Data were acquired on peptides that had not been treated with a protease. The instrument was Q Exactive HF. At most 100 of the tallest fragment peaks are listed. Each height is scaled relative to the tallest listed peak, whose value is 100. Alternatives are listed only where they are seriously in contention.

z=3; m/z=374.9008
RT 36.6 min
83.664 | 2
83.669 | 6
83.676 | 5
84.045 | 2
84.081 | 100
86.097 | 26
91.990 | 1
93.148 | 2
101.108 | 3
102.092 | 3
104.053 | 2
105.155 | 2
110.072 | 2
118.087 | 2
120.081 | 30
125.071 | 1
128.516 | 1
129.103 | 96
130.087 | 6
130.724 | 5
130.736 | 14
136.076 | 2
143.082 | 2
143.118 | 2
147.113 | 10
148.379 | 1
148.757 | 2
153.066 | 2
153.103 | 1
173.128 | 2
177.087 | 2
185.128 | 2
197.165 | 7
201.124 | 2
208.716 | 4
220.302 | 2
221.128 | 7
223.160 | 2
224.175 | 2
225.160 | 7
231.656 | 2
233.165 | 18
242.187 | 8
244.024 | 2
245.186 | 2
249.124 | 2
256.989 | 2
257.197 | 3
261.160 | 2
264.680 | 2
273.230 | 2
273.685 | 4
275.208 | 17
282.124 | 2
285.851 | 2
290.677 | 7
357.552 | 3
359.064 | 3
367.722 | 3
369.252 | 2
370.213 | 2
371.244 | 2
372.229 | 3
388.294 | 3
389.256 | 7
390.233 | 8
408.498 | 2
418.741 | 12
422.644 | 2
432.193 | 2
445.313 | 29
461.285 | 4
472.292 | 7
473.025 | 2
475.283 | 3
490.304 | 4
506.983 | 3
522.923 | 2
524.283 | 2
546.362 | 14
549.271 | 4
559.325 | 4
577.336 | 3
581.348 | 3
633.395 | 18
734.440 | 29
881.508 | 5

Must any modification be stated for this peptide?
No, there is none to report.

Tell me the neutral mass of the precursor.
In daltons, 1121.681, from (m/z − 1.00728) × 3.

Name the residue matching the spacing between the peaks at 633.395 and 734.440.
Delta = 101.045; match: threonine (T) (residue mass 101.048).

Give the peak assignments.
147.113 [y1 +K]; 275.208 [y2 +K]; 388.294 [y3 +L]; 445.313 [y4 +G]; 223.160 [y4(2+)]; 546.362 [y5 +T]; 273.685 [y5(2+)]; 633.395 [y6 +S]; 734.440 [y7 +T]; 367.722 [y7(2+)]; 881.508 [y8 +F]; 242.187 [b2 +KL]; 389.256 [b3 +F]; 490.304 [b4 +T]; 577.336 [b5 +S]; 129.103 [y1-H2O]; 130.087 [y1-NH3]; 257.197 [y2-H2O]; 264.680 [y5-H2O(2+)]; 224.175 [b2-H2O]; 225.160 [b2-NH3]; 371.244 [b3-H2O]; 372.229 [b3-NH3]; 472.292 [b4-H2O]; 559.325 [b5-H2O]; 101.108 [a1]; 84.081 [K-NH3 immonium]; 86.097 [L/I immonium]; 120.081 [F immonium]

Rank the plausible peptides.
{"KLFTSTGLKK": "firm"}

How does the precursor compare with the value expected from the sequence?
Calculation gives m/z 374.9009, hence an error of -0.2 ppm.